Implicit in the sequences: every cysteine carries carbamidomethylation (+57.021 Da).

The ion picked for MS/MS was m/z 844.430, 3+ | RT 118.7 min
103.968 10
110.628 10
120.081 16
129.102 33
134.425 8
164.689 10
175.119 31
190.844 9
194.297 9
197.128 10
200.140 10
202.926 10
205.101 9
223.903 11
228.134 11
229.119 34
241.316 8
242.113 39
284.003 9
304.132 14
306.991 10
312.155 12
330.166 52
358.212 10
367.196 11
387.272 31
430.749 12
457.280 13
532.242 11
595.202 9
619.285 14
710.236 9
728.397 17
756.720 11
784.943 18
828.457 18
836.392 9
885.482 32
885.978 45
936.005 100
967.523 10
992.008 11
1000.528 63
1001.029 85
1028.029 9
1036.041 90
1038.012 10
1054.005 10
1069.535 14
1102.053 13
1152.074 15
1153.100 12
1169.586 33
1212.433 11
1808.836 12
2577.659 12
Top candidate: LDTMAETNSISLNGPLRTDDLVR (confidence 99%)
Elemental formula: C105H179N31O39S | Calculated monoisotopic mass: 2530.2697 Da | Intensity explained: 61% | From protein: Sperm-associated antigen 5 (SPAG5, Q96R06) | Neutral mass: 2530.268 Da | Residues whose order the peaks leave open: L1-D2, S11-D20, L21-V22
Marked peaks: y1 175.119; internal LN-CO 200.140; internal LN 228.134; b2 229.119; internal TMA 304.132; b3-H2O 312.155; b3 330.166; y3 387.272; b5 532.242; y13++ 728.397; y14++ 784.943; y15++ 828.457; y16++ 885.482; y16++ M+1 885.978; y17++ 936.005; y18-NH3++ 992.008; y18++ 1000.528; y18++ M+1 1001.029; y19++ 1036.041; y21++ 1152.074

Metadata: Sample origin: Homo sapiens. The sample: strain: K562; material: cytoplasmic fraction; extract: total protein; method: nanoLC-MS/MS Q Exactive Plus, data-dependent. Peptides were produced with trypsin as the protease. Fragment ions were generated by HCD.